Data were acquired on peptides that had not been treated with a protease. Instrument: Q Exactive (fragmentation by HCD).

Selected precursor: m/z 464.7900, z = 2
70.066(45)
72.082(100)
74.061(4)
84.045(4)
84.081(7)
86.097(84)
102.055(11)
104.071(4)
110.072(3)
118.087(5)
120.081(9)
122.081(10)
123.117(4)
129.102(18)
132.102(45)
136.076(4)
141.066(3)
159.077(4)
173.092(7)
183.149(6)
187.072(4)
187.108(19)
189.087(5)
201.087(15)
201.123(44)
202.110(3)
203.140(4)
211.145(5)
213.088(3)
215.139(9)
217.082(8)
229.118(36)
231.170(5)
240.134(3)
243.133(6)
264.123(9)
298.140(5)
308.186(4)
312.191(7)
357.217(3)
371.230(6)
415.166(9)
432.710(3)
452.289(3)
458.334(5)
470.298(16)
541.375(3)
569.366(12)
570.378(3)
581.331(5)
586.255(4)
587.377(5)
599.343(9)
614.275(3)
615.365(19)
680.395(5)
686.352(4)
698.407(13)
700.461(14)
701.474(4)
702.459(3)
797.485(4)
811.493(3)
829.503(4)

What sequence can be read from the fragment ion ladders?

The precursor at m/z 464.7900 with charge 2+ has a neutral mass of 927.565 Da.

y ladder, read from the C-terminal end, beginning with water plus a proton (19.018):
y1 132.102: +113.084 = L/I
y2 231.170: +99.068 = V
y4 458.334: +227.164 = a gap consistent with K + V
y5 587.377: +129.043 = E
y6 700.461: +113.084 = L/I
y7 829.503: +129.042 = E
Step from the final y ion to the whole peptide (MH+): 99.07 = V

Here is the b series, read from the N-terminus and starting from a proton (1.007):
b2 229.118: +228.111 = a gap consistent with D + L/I, or E + V, or M + P
b 599.343: +370.225 = a gap of unknown composition
b 698.407: +99.064 = V
From the final b ion to the full peptide (MH+, water subtracted): 212.16 = a gap consistent with L/I + V

The complement of y 458.334 lies 128.10 from b 599.343: K

It matches VELEKVVL, which is 927.564 Da by calculation. The masses do not tell L from I, so that choice is not read from the ladders.

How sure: 0.90
Other contenders: VEIEKVVL, probability 0.10
Matched peaks, taking the likeliest candidate: 72.082 [imm. V]; 84.045 [imm. E-H2O]; 84.081 [imm. K-NH3]; 86.097 [imm. L/I]; 102.055 [imm. E]; 132.102 [y(1)]; 201.123 [a(2)]; 215.139 [EL-CO internal]; 229.118 [b(2)]; 231.170 [y(2)]; 243.133 [EL internal]; 371.230 [LEK internal]; 458.334 [y(4)]; 470.298 [LEKV internal]; 569.366 [y(5)-H2O]; 581.331 [b(5)-H2O]; 587.377 [y(5)]; 599.343 [b(5)]; 680.395 [b(6)-H2O]; 698.407 [b(6)]; 700.461 [y(6)]; 811.493 [y(7)-H2O]; 829.503 [y(7)]